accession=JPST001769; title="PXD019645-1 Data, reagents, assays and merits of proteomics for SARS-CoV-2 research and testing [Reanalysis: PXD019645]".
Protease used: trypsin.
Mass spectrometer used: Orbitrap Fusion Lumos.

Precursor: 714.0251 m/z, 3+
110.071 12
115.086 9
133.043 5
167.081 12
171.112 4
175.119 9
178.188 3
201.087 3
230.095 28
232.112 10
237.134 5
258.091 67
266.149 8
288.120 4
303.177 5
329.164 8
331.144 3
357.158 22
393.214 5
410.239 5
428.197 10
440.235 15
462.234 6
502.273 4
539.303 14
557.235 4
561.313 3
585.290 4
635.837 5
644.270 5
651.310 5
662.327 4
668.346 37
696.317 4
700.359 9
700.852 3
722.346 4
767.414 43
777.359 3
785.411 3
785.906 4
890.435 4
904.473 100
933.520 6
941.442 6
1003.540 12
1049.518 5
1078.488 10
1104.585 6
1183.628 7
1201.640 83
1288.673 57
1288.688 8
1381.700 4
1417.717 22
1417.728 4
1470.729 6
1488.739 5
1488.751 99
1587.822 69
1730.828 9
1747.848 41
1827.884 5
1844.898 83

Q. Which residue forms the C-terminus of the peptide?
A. Arginine, i.e. R.

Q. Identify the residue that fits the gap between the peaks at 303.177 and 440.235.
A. The gap amounts to 137.058; the matching residue is histidine (H) at residue mass 137.059.

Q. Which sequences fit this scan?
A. [-17.0265]-QALPC[+57.0215]VAESPTVHVEVHQR [99%]

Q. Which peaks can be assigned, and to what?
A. 175.119: y1 | 303.177: y2 | 440.235: y3 | 539.303: y4 | 668.346: y5 | 767.414: y6 | 904.473: y7 | 1003.540: y8 | 502.273: y8^2+ | 1104.585: y9 | 1201.640: y10 | 1288.673: y11 | 1417.717: y12 | 1488.751: y13 | 1587.822: y14 | 1747.848: y15 | 1844.898: y16 | 393.214: b4 | 1183.628: y10-18 | 635.837: y11-18^2+ | 700.359: y12-18^2+ | 700.852: y12-17^2+ | 1470.729: y13-18 | 785.411: y14-18^2+ | 785.906: y14-17^2+ | 1730.828: y15-17 | 1827.884: y16-17 | 171.112: int VA | 201.087: int AE | 230.095: int PC[+57.0215]-28 | 237.134: int VH | 258.091: int PC[+57.0215] | 288.120: int AES | 331.144: int C[+57.0215]VA | 357.158: int PC[+57.0215]V | 428.197: int PC[+57.0215]VA | 557.235: int PC[+57.0215]VAE | 644.270: int PC[+57.0215]VAES | 110.071: imm(H) | 133.043: imm(C(cam))